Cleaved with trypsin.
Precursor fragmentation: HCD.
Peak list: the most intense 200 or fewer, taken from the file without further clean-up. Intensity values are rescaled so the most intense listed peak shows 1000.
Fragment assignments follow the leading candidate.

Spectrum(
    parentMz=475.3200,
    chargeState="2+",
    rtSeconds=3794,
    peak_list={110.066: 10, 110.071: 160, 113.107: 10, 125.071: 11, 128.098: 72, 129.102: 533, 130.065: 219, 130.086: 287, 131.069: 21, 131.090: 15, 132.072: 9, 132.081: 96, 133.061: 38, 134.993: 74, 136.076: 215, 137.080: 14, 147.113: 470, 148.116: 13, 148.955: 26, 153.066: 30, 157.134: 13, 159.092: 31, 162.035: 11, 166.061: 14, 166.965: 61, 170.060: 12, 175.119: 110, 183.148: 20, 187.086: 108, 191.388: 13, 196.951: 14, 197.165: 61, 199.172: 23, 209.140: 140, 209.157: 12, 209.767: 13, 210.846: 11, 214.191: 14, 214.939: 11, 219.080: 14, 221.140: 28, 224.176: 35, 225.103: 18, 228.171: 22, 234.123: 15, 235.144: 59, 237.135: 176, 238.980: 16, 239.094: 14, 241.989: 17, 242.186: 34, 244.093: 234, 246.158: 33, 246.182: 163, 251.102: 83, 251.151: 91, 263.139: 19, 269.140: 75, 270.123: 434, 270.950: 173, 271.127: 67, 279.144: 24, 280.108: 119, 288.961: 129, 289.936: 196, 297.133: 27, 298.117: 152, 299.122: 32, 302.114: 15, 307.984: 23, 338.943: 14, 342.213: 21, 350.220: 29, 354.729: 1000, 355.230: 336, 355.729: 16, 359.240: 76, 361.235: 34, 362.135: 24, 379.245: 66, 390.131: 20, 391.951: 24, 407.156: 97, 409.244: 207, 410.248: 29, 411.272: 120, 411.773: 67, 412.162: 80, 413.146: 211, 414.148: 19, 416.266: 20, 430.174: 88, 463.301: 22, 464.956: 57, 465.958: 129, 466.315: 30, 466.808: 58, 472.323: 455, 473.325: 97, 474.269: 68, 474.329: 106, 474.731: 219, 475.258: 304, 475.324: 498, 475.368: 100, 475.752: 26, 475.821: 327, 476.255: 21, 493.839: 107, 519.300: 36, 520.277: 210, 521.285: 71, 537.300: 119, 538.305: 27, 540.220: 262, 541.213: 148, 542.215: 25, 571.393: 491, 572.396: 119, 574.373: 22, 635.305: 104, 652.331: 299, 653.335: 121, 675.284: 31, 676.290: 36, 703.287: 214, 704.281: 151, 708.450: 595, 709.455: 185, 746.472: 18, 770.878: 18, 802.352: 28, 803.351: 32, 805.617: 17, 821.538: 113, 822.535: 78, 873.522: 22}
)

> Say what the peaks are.
110.071: immonium H
175.119: y1
214.191: a2
224.176: b2-H2O
242.186: b2
246.158: y2
342.213: y3-NH3
350.220: int. IHV
354.729: y6++
355.230: y6++ isotope
355.729: y6++ 2nd isotope
359.240: y3
361.235: b3-H2O
379.245: b3
411.272: y7++
411.773: y7++ isotope
463.301: int. IHVI
466.315: p-H2O++
466.808: p-NH3++
472.323: y4
473.325: y4 isotope
571.393: y5
572.396: y5 isotope
574.373: b5-NH3
708.450: y6
709.455: y6 isotope
821.538: y7
822.535: y7 isotope

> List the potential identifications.
KIHVILAR
P(correct): 0.99
Other contenders: none in contention

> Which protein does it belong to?
Phosphatidylcholine transfer protein (PCTP, Q9UKL6), residues 129 to 136.

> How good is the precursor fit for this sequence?
The m/z calculates to 475.3189, so the error is +2.3 ppm.

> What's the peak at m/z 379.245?
What appears at m/z 379.245 is b3, namely the first 3 residues (KIH), charge 1+.